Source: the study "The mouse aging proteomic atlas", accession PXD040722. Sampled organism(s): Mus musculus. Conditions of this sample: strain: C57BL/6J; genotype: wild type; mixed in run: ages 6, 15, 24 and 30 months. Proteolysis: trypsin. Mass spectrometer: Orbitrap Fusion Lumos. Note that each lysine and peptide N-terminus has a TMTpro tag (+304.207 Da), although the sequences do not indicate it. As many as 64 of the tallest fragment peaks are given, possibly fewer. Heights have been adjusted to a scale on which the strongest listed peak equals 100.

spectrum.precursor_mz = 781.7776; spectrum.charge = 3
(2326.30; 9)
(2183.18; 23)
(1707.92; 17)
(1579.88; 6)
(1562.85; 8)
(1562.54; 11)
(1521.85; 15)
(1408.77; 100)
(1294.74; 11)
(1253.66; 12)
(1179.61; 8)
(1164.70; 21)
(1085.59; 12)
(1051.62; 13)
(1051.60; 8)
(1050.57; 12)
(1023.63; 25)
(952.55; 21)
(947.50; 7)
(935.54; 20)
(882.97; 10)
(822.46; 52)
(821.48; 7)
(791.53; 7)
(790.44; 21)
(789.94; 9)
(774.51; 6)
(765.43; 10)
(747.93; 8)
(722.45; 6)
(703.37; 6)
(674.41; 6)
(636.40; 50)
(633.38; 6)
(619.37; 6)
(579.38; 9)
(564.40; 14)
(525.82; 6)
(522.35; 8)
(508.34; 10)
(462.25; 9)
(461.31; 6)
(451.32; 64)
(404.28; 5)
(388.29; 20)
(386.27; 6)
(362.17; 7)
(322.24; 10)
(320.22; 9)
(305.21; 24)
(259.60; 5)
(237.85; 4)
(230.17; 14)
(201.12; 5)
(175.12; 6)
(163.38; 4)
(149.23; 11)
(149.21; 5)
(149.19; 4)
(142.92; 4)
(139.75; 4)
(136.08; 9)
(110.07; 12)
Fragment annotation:
b9: 1408.77
y1: 451.32
y5: 822.46
y3: 636.40
a6: 1023.63
tag ion: 305.21
b5: 952.55
b7: 1164.70
y6: 935.54
b12: 1707.92
b10: 1521.85
b6: 1051.62
y7: 1050.57
b13++: 882.97
y4: 765.43
Imm-Y: 136.08
b11++: 789.94
y2: 579.38
y8: 1179.61
b4-NH3: 821.48
b1: 461.31
y3-NH3: 619.37
Call: RYTLNVLEDLGEGQK - 99%
Elemental formula: C91[13C]14H173N23[15N]4O32 | Theoretical neutral mass: 2342.3091 Da | Precursor mass error: +0.8 ppm | Bonds covered: 11 of 14 | From protein: Plastin-3 (Pls3, Q99K51) | Neutral mass: 2342.311 Da | Stretches of unproven order: Y2-N5